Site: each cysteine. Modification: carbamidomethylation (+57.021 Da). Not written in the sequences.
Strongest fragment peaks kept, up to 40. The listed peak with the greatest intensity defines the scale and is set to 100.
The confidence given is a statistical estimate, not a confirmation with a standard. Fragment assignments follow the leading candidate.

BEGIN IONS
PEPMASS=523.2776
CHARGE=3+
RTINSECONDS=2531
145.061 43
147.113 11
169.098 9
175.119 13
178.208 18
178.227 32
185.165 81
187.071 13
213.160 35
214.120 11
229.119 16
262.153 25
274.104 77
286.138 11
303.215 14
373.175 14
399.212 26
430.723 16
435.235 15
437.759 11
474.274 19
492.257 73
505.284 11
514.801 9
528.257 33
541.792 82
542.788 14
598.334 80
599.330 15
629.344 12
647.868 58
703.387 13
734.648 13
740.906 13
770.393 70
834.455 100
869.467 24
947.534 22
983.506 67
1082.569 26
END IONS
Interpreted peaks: b2 at 145.061, y1 at 175.119, int(VL-CO) at 185.165, int(GE) at 187.071, int(VL) at 213.160, int(VN) at 214.120, int(EV) at 229.119, y2 at 262.153, b3 at 274.104, b4 at 373.175, y3 at 399.212, y6^2 at 435.235, y7^2 at 492.257, y4 at 528.257, y8^2 at 541.792, y9^2 at 598.334, y10^2 at 647.868, y11-H2O^2 at 703.387, y12^2 at 740.906, y5 at 770.393, y6 at 869.467, y7 at 983.506, y8 at 1082.569
Top hit: SGEVLVNVK(+114.04)EHSR (0.99)
Chemical formula: C65H110N22O23; Precursor mass error: -0.3 ppm; Cleavages seen: 12 of 12; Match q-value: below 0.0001; Taxon: Homo sapiens; Neutral mass: 1566.811 Da

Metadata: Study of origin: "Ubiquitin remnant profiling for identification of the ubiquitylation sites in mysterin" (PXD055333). Sample: Homo sapiens. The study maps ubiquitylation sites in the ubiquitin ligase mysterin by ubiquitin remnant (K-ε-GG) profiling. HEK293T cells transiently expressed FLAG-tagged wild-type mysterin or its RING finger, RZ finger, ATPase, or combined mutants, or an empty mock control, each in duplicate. Sample conditions: strain: HEK293T; material: cells; genotype: mysterin RING finger and ATPase mutant (H4014N/K2426A/K2775A) overexpression; extract: K-ε-GG ubiquitin remnant peptide enrichment. The protein sample was treated with trypsin for digestion. Measured on Orbitrap Fusion Lumos (HCD).